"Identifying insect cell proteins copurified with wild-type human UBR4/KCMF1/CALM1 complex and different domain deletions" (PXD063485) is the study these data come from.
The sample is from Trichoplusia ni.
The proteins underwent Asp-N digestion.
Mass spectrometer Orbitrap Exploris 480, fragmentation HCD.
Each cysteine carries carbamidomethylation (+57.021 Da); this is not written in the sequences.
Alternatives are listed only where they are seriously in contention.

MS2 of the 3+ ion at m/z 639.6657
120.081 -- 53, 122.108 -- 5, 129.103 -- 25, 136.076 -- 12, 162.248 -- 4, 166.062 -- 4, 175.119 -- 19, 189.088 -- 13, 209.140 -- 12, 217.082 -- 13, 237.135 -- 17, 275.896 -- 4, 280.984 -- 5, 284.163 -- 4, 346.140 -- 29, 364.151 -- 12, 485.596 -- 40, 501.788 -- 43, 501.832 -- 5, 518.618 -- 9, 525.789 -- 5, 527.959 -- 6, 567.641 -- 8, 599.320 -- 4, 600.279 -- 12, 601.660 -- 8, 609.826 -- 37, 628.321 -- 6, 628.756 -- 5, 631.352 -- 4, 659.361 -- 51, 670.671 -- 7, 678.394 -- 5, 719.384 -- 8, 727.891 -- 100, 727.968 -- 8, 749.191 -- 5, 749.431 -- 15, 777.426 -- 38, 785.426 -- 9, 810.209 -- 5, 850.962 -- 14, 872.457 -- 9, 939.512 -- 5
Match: DTFVHVTDLSGRETIAR
Chance of being right: 90%
Mods: none
Chemical formula: C82H133N25O28
Monoisotopic mass: 1915.9752 Da
Mass error: +0.0 ppm
Cleavages seen: 7 of 16
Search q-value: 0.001
Species: Trichoplusia ni
Measured neutral mass: 1915.975 Da
Cleavage: one end was not made by the enzyme
Peaks accounted for: 175.119 -> y1, 501.788 -> y9++, 609.826 -> y11++, 659.361 -> y12++, 727.891 -> y13++, 777.426 -> y14++, 518.618 -> y14+++, 850.962 -> y15++, 567.641 -> y15+++, 217.082 -> b2, 364.151 -> b3, 600.279 -> b5, 785.426 -> y7-NH3, 872.457 -> y8-NH3, 719.384 -> y13-NH3++, 346.140 -> b3-H2O, 189.088 -> a2, 209.140 -> internal VH-CO, 237.135 -> internal VH, 120.081 -> immonium F